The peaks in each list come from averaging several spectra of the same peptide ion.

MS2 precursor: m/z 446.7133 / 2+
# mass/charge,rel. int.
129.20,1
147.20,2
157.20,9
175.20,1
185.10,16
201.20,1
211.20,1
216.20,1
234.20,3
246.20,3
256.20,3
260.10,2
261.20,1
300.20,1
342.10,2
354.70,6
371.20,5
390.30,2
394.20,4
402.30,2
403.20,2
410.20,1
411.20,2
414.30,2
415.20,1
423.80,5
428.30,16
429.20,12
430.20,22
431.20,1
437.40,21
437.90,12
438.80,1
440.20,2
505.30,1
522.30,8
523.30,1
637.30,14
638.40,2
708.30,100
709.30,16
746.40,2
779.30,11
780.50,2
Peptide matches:
- LAADQC(+57.02)SK (near certain, 99%)
Molecular formula: C35H61N11O14S; Theoretical neutral mass: 891.4120 Da; Share of listed intensity explained: 65%; Bond coverage: 6 of 7; Protein: Probable acetylornithine aminotransferase, mitochondrial (arg1, O74548); Taxon: Schizosaccharomyces pombe
Identified fragments: a2 = 157.20, b2 = 185.10, y2 = 234.20, b3 = 256.20, y6^2 = 354.70, b4 = 371.20, y3 = 394.20, prec-H2O^2 = 437.90, y4 = 522.30, y4 iso1 = 523.30, y5 = 637.30, y5 iso1 = 638.40, y6 = 708.30, y6 iso1 = 709.30, y7 = 779.30

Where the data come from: Sample species: Schizosaccharomyces pombe. Tandem mass spectra were obtained by CID. Fragment tolerance: 0.5 m/z.